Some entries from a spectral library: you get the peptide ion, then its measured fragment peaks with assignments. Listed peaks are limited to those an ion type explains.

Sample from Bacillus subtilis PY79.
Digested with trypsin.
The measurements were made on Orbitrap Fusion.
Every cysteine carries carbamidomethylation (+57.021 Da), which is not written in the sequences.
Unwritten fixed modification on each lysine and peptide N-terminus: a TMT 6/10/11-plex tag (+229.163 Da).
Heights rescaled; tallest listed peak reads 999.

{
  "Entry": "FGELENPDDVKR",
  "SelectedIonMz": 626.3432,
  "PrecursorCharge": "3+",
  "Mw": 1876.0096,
  "productMz": [102.05, 120.08, 175.12, 230.17, 349.25, 377.24, 563.31, 592.32, 631.45, 676.39, 746.48, 777.43, 805.44, 919.48, 958.56, 1055.58, 1072.59, 1131.56, 1246.58, 1314.73, 1500.79],
  "relInt": [85, 367, 324, 999, 89, 196, 344, 329, 398, 191, 484, 120, 474, 247, 277, 113, 235, 126, 143, 133, 207],
  "assignment": ["immonium E", "immonium F", "y1+", "cleaved tag", "a1+", "b1+", "b3+", "y8-H2O++", "y3+", "b4+", "y4+", "a5+", "b5+", "b6+", "y6+", "y7-NH3+", "y7+", "b8+", "b9+", "y9+", "y11+"]
}
Assignment confidence: secure

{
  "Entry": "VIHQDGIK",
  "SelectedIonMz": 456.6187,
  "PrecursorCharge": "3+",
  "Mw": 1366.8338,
  "productMz": [101.07, 110.07, 230.17, 301.24, 329.24, 376.28, 414.33, 442.32, 489.36, 546.38, 551.39, 579.38, 644.39, 661.41, 707.44, 771.46, 772.44, 789.47, 805.44, 822.47],
  "relInt": [108, 853, 576, 174, 643, 545, 131, 999, 115, 651, 218, 386, 37, 249, 86, 104, 61, 31, 86, 67],
  "assignment": ["immonium Q", "immonium H", "cleaved tag", "a1+", "b1+", "y1+", "a2+", "b2+", "y2+", "y3+", "a3+", "b3+", "y4-NH3+", "y4+", "b4+", "y5-H2O+", "y5-NH3+", "y5+", "b5-NH3+", "b5+"]
}
Assignment confidence: secure

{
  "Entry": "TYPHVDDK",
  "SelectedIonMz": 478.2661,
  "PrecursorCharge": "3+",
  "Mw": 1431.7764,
  "productMz": [110.07, 136.08, 207.12, 230.17, 235.12, 303.22, 331.22, 376.28, 466.29, 476.27, 491.30, 494.28, 591.34, 606.33, 700.40, 705.40, 728.40, 842.46, 942.49],
  "relInt": [155, 56, 20, 270, 34, 22, 165, 238, 126, 54, 158, 999, 71, 271, 184, 182, 150, 54, 25],
  "assignment": ["immonium H", "immonium Y", "internal-PH-CO", "cleaved tag", "internal-PH", "a1+", "b1+", "y1+", "a2+", "b2-H2O+", "y2+", "b2+", "b3+", "y3+", "a4+", "y4+", "b4+", "y5+", "b6+"]
}
Assignment confidence: secure

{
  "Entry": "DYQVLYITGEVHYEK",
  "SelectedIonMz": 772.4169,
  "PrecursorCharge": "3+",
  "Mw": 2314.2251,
  "productMz": [110.07, 136.08, 159.08, 215.14, 230.17, 237.14, 249.16, 273.14, 277.16, 288.12, 292.13, 301.13, 345.20, 376.28, 480.27, 487.31, 505.32, 508.26, 608.33, 636.32, 668.38, 707.39, 734.40, 735.39, 805.44, 820.48, 848.47, 904.51, 983.54, 1011.54, 1090.58, 1124.62, 1191.62, 1225.67, 1304.71, 1411.73],
  "relInt": [333, 297, 29, 28, 399, 47, 49, 65, 28, 43, 26, 64, 102, 354, 30, 51, 365, 108, 79, 656, 695, 119, 39, 904, 563, 63, 999, 84, 75, 576, 101, 145, 158, 57, 39, 85],
  "assignment": ["immonium H", "immonium Y", "internal-TG", "internal-IT", "cleaved tag", "internal-VH", "internal-LY-CO", "internal-HY-CO", "internal-LY", "internal-TGE", "internal-YQ", "internal-HY", "b1+", "y1+", "a2+", "y2-H2O+", "y2+", "b2+", "a3+", "b3+", "y3+", "a4+", "y10++", "b4+", "y4+", "a5+", "b5+", "y5+", "a6+", "b6+", "y7+", "b7+", "y8+", "b8+", "y9+", "b10+"]
}
Assignment confidence: secure

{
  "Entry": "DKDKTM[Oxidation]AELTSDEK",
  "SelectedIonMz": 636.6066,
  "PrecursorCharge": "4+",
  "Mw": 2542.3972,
  "productMz": [230.17, 376.28, 487.31, 505.32, 620.35, 707.38, 789.49, 808.43, 817.48, 921.51, 1247.80, 1275.79, 1358.83, 1429.87, 1558.91, 1594.91, 1622.91, 1662.94, 1671.99, 1708.00, 1735.99, 1773.04, 1975.10],
  "relInt": [329, 251, 43, 266, 169, 287, 135, 229, 204, 69, 99, 52, 124, 78, 999, 46, 332, 41, 257, 52, 61, 94, 147],
  "assignment": ["cleaved tag", "y1+", "y2-H2O+", "y2+", "y3+", "y4+", "a3+", "y5+", "b3+", "y6+", "a5+", "b5+", "b6-CH4SO+", "b7-CH4SO+", "b8-CH4SO+", "a8+", "b8+", "y11-CH4SO+", "b9-CH4SO+", "a9+", "b9+", "b10-CH4SO+", "b12-CH4SO+"]
}
Assignment confidence: secure